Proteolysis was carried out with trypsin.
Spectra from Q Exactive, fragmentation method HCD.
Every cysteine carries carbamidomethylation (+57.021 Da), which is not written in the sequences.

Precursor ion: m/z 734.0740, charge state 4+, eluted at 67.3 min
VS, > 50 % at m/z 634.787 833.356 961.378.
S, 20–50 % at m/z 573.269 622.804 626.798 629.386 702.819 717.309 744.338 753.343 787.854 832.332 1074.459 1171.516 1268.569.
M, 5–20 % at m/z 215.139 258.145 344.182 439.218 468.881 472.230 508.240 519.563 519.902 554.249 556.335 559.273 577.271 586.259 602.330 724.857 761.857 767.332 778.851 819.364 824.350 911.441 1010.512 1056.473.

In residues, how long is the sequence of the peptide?
Number of residues: 24.

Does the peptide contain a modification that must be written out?
The answer is no.

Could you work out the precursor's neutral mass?
Neutral mass = 4 × (m/z − 1.00728) = 2932.267 Da.

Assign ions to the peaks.
y3 +YEK 439.218
y4 +D 554.249
y5 +Y 717.309
y6 +D 832.332
y7 +E 961.378
y8 +L 1074.459
y9 +P 1171.516
y9++ 586.259
y10 +P 1268.569
y10++ 634.787
b7 767.332
b10++ +QHL 573.269
b11++ +V 622.804
b12++ +C 702.819
b12+++ 468.881
b13++ +T 753.343
b14++ +C 833.356
y2-H2O 258.145
b5-H2O 577.271
b13-H2O++ 744.338
b14-H2O++ 824.350

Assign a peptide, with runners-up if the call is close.
- VDDKHGDQHLVCTCPPLEDYDYEK (high, 99%)

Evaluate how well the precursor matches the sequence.
Expected m/z 734.0734; deviation +0.9 ppm.